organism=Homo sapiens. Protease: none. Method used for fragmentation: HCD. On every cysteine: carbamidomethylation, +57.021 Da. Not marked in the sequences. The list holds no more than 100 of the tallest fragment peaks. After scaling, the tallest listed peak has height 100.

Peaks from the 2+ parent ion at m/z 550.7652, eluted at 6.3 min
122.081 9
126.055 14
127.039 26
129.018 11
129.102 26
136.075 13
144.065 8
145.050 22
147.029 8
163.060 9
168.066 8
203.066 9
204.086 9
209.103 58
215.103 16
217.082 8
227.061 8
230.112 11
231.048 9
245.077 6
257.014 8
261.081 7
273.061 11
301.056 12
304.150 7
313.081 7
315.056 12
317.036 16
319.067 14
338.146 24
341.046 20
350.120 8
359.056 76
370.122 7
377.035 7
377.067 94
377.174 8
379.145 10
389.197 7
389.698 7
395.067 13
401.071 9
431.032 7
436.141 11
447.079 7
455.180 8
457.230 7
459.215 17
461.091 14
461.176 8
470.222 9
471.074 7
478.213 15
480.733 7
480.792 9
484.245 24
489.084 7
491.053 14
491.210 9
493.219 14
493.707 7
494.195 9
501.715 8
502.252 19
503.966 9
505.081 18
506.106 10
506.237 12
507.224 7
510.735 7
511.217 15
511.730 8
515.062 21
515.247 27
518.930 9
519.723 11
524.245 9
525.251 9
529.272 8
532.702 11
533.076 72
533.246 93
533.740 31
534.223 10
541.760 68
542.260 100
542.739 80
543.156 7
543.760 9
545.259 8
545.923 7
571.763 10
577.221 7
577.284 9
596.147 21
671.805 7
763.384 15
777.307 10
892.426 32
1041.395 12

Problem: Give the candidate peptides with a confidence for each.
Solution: AHESVVKSED
Certainty: very high

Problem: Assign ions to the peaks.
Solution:
209.103  b2
245.077  y2-H2O
338.146  b3
350.120  y3
478.213  y4
484.245  b9 2+
506.237  b5-H2O
515.247  y9 2+
524.245  b5
541.760  p-H2O 2+
577.284  y5
763.384  y7
892.426  y8

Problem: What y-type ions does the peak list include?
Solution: y3, y4, y5, y7, y8 and y9.

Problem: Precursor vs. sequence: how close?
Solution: The calculated m/z comes out at 550.7646, for an error of +1.2 ppm.

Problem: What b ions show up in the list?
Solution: b2, b3, b5 and b9.

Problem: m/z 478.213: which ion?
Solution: That peak, m/z 478.213, is y4: the last 4 residues (KSED), charge 1+.